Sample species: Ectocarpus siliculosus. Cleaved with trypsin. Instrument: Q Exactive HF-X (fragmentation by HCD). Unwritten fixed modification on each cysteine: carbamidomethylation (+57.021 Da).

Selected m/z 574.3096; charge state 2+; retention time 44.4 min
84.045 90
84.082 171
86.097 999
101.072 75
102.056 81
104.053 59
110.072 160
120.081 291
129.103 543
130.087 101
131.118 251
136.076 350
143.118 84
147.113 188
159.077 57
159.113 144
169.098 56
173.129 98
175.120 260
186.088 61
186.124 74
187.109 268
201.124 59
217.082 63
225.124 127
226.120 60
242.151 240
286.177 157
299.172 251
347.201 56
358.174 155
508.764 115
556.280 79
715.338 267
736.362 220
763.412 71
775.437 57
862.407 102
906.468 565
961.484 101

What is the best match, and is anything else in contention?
{"IQGLYPEATR": "99%"}

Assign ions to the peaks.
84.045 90 Imm-E-H2O
84.082 171 ?
86.097 999 Imm-L/I
101.072 75 Imm-Q
102.056 81 Imm-E
104.053 59 ?
110.072 160 ?
120.081 291 ?
129.103 543 ?
130.087 101 ?
131.118 251 ?
136.076 350 Imm-Y
143.118 84 ?
147.113 188 ?
159.077 57 ?
159.113 144 ?
169.098 56 ?
173.129 98 ?
175.120 260 y1
186.088 61 internal-QG
186.124 74 ?
187.109 268 ?
201.124 59 ?
217.082 63 ?
225.124 127 b2-NH3
226.120 60 ?
242.151 240 b2
286.177 157 ?
299.172 251 b3
347.201 56 y3
358.174 155 ?
508.764 115 y9-H2O²⁺
556.280 79 y5-NH3
715.338 267 ?
736.362 220 y6
763.412 71 ?
775.437 57 ?
862.407 102 ?
906.468 565 y8
961.484 101 ?

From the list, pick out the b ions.
b2 and b3.